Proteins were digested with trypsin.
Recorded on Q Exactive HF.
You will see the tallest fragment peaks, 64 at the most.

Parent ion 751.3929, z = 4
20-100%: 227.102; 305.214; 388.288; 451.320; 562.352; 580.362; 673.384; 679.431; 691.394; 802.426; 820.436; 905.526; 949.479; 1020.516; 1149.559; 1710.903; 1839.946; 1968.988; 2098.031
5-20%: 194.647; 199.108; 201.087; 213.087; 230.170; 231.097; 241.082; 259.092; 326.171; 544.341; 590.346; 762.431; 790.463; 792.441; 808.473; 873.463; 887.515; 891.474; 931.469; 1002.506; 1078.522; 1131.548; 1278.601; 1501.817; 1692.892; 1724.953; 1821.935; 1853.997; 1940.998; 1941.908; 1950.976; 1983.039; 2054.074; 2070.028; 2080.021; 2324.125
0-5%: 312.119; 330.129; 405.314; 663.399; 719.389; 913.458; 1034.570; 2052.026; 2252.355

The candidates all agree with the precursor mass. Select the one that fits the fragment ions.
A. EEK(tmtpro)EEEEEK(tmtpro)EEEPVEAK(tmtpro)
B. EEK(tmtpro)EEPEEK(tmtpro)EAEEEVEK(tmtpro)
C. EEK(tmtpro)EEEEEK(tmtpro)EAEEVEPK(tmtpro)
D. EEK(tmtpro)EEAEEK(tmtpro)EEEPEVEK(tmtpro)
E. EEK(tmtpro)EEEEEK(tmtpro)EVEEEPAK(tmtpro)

Option D. b and y ions that find a matching peak: 7 for A, 10 for B, 11 for C, 22 for D and 7 for E.

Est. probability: 0.99
Identified fragments: 199.108 EP-CO internal, 201.087 EA internal, 227.102 EP internal, 231.097 a2, 241.082 b2-H2O, 259.092 b2, 305.214 intact tag, 312.119 EEA-H2O internal, 326.171 PEV internal, 330.129 EEA internal, 451.320 y1, 562.352 y2-H2O, 580.362 y2, 663.399 a3, 673.384 b3-H2O, 679.431 y3, 691.394 b3, 762.431 K(tmtpro)EEA internal, 790.463 y4-H2O, 792.441 a4, 802.426 b4-H2O, 808.473 y4, 820.436 b4, 887.515 y5-H2O, 905.526 y5, 931.469 b5-H2O, 949.479 b5, 1002.506 b6-H2O, 1020.516 b6, 1034.570 y6, 1131.548 b7-H2O, 1149.559 b7, 1278.601 b8, 1692.892 b9-H2O, 1710.903 b9, 1724.953 y9, 1821.935 b10-H2O, 1839.946 b10, 1853.997 y10, 1940.998 a11, 1950.976 b11-H2O, 1968.988 b11, 1983.039 y11, 2054.074 y12, 2070.028 a12, 2080.021 b12-H2O, 2098.031 b12, 2324.125 b14